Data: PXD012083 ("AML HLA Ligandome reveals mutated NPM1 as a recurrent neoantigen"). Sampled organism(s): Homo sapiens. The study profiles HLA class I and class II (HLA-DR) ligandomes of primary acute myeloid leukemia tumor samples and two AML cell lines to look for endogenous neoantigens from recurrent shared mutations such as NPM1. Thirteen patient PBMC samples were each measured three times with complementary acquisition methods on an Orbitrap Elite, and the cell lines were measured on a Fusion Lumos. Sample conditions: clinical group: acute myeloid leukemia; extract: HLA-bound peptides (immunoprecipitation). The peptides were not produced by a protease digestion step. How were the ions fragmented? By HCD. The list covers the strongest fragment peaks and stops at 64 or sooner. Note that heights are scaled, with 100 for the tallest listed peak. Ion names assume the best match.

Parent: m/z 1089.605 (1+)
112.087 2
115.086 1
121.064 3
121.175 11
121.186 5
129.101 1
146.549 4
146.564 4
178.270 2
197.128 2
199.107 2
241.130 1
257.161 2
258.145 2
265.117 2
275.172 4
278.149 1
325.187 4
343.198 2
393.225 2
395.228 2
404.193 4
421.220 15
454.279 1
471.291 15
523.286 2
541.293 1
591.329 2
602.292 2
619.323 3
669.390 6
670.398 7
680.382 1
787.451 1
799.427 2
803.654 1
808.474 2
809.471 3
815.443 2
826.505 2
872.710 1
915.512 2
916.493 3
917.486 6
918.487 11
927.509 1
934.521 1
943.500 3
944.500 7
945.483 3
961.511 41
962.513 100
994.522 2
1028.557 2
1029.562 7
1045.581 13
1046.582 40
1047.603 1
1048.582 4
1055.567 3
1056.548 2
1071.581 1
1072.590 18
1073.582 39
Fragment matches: 275.172 y2, 471.291 y4, 669.390 y6, 265.117 b2, 421.220 b3, 619.323 b5, 815.443 b7, 943.500 b8, 129.101 y1-18, 257.161 y2-18, 808.474 y7-17, 602.292 b5-17, 393.225 a3, 591.329 a5, 787.451 a7, 1071.581 precursor-18, 1072.590 precursor-17, 112.087 R-17 immonium
Top hit: YTRPTPVQK - 98%
Modified residues: none
Molecular formula: C49H80N14O14
Calculated monoisotopic mass: 1088.5978 Da
Intensity explained: 19%
Backbone bonds with an ion: 5 of 8
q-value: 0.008
Neutral mass: 1088.598 Da